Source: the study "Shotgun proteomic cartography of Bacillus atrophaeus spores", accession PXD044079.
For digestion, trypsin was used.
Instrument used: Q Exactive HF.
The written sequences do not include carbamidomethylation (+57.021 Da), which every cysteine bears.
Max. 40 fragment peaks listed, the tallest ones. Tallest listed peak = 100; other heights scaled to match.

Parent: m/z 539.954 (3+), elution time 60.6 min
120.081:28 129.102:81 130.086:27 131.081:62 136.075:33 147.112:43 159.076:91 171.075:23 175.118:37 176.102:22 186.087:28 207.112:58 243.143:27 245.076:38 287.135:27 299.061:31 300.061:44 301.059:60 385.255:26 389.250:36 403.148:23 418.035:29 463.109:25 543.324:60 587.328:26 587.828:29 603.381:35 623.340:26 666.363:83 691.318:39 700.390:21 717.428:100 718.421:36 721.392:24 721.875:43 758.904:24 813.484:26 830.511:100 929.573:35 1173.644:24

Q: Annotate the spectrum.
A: 147.112 (y1 +K) | 389.250 (y3 +NK) | 603.381 (y5 +TL) | 717.428 (y6 +N) | 830.511 (y7 +L) | 929.573 (y8 +V) | 1173.644 (y10 +DE) | 587.328 (y10^2) | 666.363 (y12^2 +SA) | 758.904 (y14^2 +GQ) | 159.076 (b2 +TG) | 287.135 (b3 +Q) | 129.102 (y1-H2O) | 130.086 (y1-NH3) | 700.390 (y6-NH3) | 813.484 (y7-NH3) | 721.392 (y13-H2O^2) | 721.875 (y13-NH3^2) | 131.081 (a2) | 186.087 (int. GQ) | 243.143 (int. NK) | 245.076 (int. DE) | 403.148 (int. SADE) | 587.828 (y10^2 M+1)

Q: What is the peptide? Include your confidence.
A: TGQSADEVLNTLNKK
Confidence in the match: almost certain, 99%